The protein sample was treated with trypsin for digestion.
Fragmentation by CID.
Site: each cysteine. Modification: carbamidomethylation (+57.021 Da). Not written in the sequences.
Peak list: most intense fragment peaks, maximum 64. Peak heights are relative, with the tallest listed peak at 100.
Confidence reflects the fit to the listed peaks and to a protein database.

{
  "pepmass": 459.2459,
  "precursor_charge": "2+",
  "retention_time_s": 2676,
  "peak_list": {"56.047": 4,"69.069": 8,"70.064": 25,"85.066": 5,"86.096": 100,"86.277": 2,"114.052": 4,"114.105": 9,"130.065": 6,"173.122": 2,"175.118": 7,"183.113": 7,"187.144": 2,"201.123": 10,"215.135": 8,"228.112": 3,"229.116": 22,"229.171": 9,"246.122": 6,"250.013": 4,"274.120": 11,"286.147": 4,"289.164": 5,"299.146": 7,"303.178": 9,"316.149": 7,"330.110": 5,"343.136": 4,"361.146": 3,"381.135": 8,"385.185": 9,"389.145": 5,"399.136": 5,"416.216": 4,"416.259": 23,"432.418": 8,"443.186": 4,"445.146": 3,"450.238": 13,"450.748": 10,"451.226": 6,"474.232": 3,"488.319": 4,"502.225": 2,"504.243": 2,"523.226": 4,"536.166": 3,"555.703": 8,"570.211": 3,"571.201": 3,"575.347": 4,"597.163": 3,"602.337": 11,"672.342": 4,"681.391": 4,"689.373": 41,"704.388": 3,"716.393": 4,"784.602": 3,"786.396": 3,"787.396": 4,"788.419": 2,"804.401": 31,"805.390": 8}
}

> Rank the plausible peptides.
#1 IDSWLQR (prob. 99%)

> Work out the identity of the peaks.
175.12 (y_1+ +R), 303.18 (y_2+ +Q), 416.26 (y_3+ +L), 602.34 (y_4+ +W), 689.37 (y_5+ +S), 804.40 (y_6+ +D), 229.12 (b_2+ +ID), 316.15 (b_3+ +S), 502.23 (b_4+ +W), 286.15 (y_2-NH3+), 672.34 (y_5-NH3+), 786.40 (y_6-H2O+), 201.12 (a_2+), 474.23 (a_4+), 450.24 (precursor-H2O++), 246.12 (int SW-CO), 274.12 (int SW), 389.15 (int DSW), 86.10 (imm. L/I)

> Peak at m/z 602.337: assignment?
For m/z 602.337, the assignment is y_4+: the last 4 residues (WLQR), charge 1+.

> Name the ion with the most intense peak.
Ion: imm. L/I. m/z: 86.096. Corresponds to the immonium ion of leucine or isoleucine.